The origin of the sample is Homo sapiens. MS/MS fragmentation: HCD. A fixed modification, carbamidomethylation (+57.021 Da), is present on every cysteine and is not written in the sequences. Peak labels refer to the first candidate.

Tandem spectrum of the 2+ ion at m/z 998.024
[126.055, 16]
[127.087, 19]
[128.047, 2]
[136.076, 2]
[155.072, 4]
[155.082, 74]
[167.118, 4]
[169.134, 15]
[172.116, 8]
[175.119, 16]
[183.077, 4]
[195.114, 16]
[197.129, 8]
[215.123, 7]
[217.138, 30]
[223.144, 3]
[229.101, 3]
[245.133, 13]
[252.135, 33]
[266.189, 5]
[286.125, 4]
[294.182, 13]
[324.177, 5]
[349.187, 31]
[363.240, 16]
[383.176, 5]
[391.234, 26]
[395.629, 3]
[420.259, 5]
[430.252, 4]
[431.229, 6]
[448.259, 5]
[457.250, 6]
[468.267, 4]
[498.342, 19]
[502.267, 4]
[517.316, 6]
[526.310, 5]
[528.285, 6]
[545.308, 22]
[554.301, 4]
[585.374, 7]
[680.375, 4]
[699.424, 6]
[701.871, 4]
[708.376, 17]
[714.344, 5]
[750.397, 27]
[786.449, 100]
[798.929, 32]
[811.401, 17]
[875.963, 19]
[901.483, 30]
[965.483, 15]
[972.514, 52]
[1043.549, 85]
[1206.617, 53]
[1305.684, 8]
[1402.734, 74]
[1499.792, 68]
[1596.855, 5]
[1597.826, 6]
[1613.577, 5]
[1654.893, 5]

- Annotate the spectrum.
    175.12 y1
  498.34 y4
  585.37 y5
  699.42 y6
  786.45 y7
  901.48 y8
  972.51 y9
  1043.55 y10
  1206.62 y11
  1305.68 y12
  1402.73 y13
  701.87 y13++
  1499.79 y14
  750.40 y14++
  1596.86 y15
  798.93 y15++
  875.96 y17++
  245.13 b2
  324.18 b3-H2O
  217.14 a2
  127.09 internal PG-CO
  155.08 internal PG
  167.12 internal PP-CO
  169.13 internal PV-CO
  195.11 internal PP
  197.13 internal PV
  252.14 internal PGP
  294.18 internal PPV
  349.19 internal PGPP
  391.23 internal PPPV
  431.23 internal PVYA
  457.25 internal PPVY
  502.27 internal PVYAA
  528.29 internal PPVYA
  545.31 internal PGPPPV
  554.30 internal PPPVY
  136.08 imm Y

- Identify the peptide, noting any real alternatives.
  1) MLPGPPPVYAADSNSPLLR	confident, 99%

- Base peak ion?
  For m/z 786.449, the assignment is y7: the last 7 residues (SNSPLLR), charge 1+.

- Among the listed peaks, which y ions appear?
  y1, y4, y5, y6, y7, y8, y9, y10, y11, y12, y13, y14, y15 and y17.